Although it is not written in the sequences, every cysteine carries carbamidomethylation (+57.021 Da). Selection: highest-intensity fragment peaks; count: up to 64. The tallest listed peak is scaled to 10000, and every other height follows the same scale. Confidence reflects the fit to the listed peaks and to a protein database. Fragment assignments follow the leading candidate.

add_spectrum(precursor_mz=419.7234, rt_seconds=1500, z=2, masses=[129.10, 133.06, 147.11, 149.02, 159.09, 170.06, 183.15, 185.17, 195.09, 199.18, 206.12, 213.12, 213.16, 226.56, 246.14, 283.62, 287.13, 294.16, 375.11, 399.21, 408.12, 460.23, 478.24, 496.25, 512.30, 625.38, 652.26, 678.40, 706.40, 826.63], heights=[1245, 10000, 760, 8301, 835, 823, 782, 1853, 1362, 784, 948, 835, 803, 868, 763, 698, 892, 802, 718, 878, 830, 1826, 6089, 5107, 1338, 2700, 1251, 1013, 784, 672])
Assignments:
133.06 y1 +N
246.14 y2 +I
195.09 b2 +HG
294.16 b3 +V
496.25 b5 +TT
706.40 b7 +PI
478.24 b5-H2O
678.40 a7
Top candidate: HGVTTPIN
Confidence in the match: confident
Monoisotopic mass: 837.4345 Da
Precursor error: -2.6 ppm
Share of listed intensity explained: 46%
Backbone bonds with an ion: 5 of 7
Neutral mass: 837.432 Da
Peptide ends: one end was not made by the enzyme

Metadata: Organisms in this study: Lathyrus oleraceus and Aspergillus oryzae RIB40. Sample conditions: material: aqueous extract of colonized pea; time: 7 days; medium: whole yellow pea (solid-state fermentation). The digestion used trypsin. Run on Orbitrap Exploris 480.